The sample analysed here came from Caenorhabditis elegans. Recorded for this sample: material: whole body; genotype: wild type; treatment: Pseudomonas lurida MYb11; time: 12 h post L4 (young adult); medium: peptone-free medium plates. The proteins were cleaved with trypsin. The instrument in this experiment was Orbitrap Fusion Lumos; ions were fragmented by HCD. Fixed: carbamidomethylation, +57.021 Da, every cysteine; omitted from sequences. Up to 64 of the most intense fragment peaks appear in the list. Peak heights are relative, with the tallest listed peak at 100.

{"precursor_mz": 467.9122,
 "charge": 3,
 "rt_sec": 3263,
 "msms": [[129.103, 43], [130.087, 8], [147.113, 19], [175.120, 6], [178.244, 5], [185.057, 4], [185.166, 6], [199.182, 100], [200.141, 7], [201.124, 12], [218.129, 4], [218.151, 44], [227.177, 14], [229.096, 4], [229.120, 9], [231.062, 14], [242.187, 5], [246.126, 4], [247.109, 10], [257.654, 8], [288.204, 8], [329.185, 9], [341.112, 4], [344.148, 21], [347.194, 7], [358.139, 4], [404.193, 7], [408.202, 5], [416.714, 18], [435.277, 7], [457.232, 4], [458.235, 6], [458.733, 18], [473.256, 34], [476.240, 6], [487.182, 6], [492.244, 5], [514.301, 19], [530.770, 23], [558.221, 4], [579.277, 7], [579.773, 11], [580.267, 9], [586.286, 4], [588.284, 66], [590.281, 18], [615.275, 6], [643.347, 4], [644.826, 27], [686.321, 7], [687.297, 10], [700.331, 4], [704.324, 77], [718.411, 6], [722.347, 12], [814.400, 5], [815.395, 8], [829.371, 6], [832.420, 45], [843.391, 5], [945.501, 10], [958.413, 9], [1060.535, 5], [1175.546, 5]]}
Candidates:
  LIDDLKNNEEAK (prob. 99%)
Mass error: +0.0 ppm
Share of listed intensity explained: 78%
Source protein: Intermediate filament protein ifc-2 (ifc-2, Q21067)
Protein positions: 333-344
Fragment annotation:
a2	199.18
y6	704.32
y10++	588.28
y7	832.42
y2	218.15
y1-H2O	129.10
y8++	473.26
y11++	644.83
y9++	530.77
internal IDD	344.15
y1	147.11
y5	590.28
y7++	416.71
b2	227.18
internal DD	231.06
y2-NH3	201.12
y10-NH3++	579.77
y6-NH3	687.30
y8	945.50
internal ID	229.12
y3-H2O	329.19
y1-NH3	130.09
y7-NH3	815.40
y10-H2O++	579.28
y6-H2O	686.32
y3	347.19
y2-H2O	200.14
y4	476.24
internal NNEE	487.18
y7-NH3++	408.20
internal LK	242.19
y9	1060.54
b4	457.23
internal NNE	358.14
internal NN	229.10